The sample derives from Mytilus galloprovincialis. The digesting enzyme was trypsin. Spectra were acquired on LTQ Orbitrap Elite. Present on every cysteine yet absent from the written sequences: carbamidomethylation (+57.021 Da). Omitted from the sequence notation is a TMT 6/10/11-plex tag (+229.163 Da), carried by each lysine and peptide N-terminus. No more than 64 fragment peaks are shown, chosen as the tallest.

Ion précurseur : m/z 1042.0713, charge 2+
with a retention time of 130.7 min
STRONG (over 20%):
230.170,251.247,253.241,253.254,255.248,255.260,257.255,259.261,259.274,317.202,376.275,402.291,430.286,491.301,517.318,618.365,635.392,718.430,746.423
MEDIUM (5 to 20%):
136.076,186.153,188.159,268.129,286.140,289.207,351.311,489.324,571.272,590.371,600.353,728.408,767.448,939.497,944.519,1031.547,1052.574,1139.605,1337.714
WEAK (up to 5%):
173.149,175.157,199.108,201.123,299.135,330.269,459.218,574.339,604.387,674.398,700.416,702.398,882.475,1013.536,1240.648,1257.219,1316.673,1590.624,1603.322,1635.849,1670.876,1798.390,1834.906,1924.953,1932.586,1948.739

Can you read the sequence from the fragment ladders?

Converting the precursor at m/z 1042.0713 (2+) to neutral mass gives 2082.128 Da.

y series read C-terminus first; origin at water plus a proton (19.018):
y1 376.275: +357.257 = K(+229.16)
y2 491.301: +115.026 = D
y3 604.387: +113.086 = L/I
y4 767.448: +163.061 = Y
y5 882.475: +115.027 = D
y6 939.497: +57.022 = G
y7 1052.574: +113.077 = L/I
y8 1139.605: +87.031 = S
y9 1240.648: +101.043 = T
y10 1337.714: +97.066 = P
From the final y ion to the whole peptide (MH+): 745.42 = unidentified residues

For the b series, read from the N-terminus and start from a proton (1.007):
b1 317.202: +316.195 = S with the terminal +229.16
b2 430.286: +113.084 = L/I
b3 517.318: +87.032 = S
b4 618.365: +101.047 = T
b5 746.423: +128.058 = Q
b7 944.519: +198.096 = a gap that may be P + T (this step gives no order)
b8 1031.547: +87.028 = S

Matched peptide: SLSTQPTSLGDYIDK. Calculated mass: 2082.125 Da. Telling L from I takes more than these masses.

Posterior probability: 0.99
Interpreted peaks:
136.076 → imm(Y)
230.170 → intact tag
268.129 → internal PTS-H2O
286.140 → internal PTS
289.207 → a1+
317.202 → b1+
376.275 → y1+
402.291 → a2+
430.286 → b2+
489.324 → a3+
491.301 → y2+
517.318 → b3+
571.272 → internal PTSLGD
590.371 → a4+
600.353 → b4-H2O+
604.387 → y3+
618.365 → b4+
718.430 → a5+
728.408 → b5-H2O+
746.423 → b5+
767.448 → y4+
882.475 → y5+
939.497 → y6+
944.519 → b7+
1013.536 → b8-H2O+
1031.547 → b8+
1052.574 → y7+
1139.605 → y8+
1240.648 → y9+
1337.714 → y10+
1635.849 → y13-H2O+